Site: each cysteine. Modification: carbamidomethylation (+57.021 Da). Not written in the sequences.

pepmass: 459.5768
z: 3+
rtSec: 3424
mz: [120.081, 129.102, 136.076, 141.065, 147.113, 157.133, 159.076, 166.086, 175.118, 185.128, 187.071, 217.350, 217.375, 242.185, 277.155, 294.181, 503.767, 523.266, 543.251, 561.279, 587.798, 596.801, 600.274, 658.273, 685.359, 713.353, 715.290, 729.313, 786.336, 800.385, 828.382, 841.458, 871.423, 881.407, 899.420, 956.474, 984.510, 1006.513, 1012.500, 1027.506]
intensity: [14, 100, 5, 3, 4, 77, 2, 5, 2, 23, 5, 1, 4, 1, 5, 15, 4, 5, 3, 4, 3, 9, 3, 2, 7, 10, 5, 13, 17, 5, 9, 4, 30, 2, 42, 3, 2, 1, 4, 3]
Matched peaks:
ion	m/z
y1 +F	166.086
y2 +K	294.181
y9^2	503.767
y10^2 +D	561.279
y11^2 +A	596.801
b2 +AL	185.128
y2-NH3	277.155
y11-H2O^2	587.798
a2	157.133
imm(F)	120.081
Sequence: ALADAAREN(+0.98)GLKF
Confidence: favoured, 75%
Lower-ranked matches: something unlisted (outside chance, 25%)

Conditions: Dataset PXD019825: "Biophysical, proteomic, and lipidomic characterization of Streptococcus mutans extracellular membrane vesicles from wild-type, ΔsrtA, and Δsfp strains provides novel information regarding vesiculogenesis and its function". The sample under study is from Streptococcus mutans serotype C. Sample conditions: material: cytoplasmic membrane; medium: Terleckyj defined medium; genotype: sfp deletion. Peptides were generated by digestion with trypsin. Data were collected on Q Exactive HF.